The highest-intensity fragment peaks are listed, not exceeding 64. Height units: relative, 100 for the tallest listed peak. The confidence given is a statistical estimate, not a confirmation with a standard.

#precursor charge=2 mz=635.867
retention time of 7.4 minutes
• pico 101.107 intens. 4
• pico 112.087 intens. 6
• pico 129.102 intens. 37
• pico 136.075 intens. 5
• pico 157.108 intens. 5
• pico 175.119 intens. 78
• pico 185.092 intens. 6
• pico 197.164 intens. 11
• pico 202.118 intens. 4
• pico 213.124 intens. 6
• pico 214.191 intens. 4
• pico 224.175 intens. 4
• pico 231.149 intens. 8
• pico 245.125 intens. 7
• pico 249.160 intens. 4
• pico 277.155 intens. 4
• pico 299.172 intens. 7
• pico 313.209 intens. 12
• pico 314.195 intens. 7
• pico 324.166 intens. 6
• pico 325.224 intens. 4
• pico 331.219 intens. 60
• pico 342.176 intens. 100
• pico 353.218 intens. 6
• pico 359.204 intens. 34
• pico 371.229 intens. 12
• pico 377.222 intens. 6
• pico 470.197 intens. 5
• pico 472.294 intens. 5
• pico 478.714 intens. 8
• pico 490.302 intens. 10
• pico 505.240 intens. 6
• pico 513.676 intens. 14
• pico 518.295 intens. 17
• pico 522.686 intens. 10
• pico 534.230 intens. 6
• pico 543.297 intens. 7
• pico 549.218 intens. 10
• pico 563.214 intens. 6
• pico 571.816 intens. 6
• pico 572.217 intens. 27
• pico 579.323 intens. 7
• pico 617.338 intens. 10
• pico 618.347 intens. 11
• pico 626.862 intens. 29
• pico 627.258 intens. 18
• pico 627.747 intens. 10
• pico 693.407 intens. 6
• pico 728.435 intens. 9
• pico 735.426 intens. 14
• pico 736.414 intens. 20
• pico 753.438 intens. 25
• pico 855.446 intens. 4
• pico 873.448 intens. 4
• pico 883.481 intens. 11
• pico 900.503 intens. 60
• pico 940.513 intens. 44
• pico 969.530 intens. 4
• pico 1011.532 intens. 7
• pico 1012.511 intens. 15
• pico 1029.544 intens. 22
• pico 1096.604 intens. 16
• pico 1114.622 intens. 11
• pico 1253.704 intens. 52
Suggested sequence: KIEFPLPDRR
Confidence: almost certain, 99%
PTMs: none | Chemical formula: C58H95N17O15 | Theoretical neutral mass: 1269.7194 Da | Cleavages seen: 7 of 9 | Order not fixed by the main ion series: P5-L6, P7-D8
Ion assignments: y1 = 175.119, y2 = 331.219, y7 = 900.503, b8 = 940.513, parent-H2O^2 = 626.862, y6 = 753.438, y8 = 1029.544, y6-NH3 = 736.414, b4 = 518.295, b9 = 1096.604, y8-NH3 = 1012.511, y6-H2O = 735.426, y2-H2O = 313.209, b3 = 371.229, y7-NH3 = 883.481, a4 = 490.302, b6 = 728.435, internal-PLPDR = 579.323, y4 = 543.297, b5-H2O^2 = 299.172, y8-H2O = 1011.532, y2-NH3 = 314.195, y9^2 = 571.816, b3-H2O = 353.218, immonium R-NH3 = 112.087, y6^2 = 377.222, y1-H2O = 157.108, a2 = 214.191, b2-H2O = 224.175, a1 = 101.107

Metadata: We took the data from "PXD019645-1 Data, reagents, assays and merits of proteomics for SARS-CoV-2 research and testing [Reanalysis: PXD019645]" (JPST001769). The enzyme used for digestion was trypsin. The instrument used was Orbitrap Fusion Lumos.